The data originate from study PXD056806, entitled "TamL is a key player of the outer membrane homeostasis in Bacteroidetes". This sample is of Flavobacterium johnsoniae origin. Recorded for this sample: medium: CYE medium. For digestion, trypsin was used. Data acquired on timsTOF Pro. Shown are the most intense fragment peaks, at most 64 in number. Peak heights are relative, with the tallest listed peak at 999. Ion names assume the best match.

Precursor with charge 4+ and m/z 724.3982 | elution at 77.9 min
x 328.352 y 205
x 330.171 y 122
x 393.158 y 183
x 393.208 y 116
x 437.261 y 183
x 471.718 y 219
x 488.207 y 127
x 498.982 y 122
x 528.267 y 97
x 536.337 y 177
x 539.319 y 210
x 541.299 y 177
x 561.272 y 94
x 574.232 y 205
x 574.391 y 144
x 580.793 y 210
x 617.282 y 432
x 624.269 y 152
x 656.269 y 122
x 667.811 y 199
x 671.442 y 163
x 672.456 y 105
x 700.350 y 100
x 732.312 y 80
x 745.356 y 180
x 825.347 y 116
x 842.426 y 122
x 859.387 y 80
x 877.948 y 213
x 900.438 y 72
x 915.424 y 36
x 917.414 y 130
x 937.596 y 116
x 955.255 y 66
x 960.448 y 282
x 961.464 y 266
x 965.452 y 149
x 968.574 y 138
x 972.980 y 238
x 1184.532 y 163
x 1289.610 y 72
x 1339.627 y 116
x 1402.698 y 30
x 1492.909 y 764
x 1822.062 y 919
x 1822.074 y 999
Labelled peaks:
- 671.442: y6+
- 1492.909: y14+
- 1822.074: y17+
- 745.356: b6+
- 859.387: b7+
- 960.448: b8+
- 580.793: b10++
- 1289.610: b11+
- 1402.698: b12+
- 471.718: b8-H2O++
- 528.267: b9-H2O++
- 539.319: PELAK internal
What it could be: {"KMDELQNTISEIPELAKPVSVVNLVK": 0.90}
Formula: C128H220N32O41S | Intensity explained: 36% | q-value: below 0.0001 | Protein's organism: Flavobacterium johnsoniae | Neutral mass: 2893.564 Da | Residues whose order the peaks leave open: K1-Q6, P13-S20, V21-K26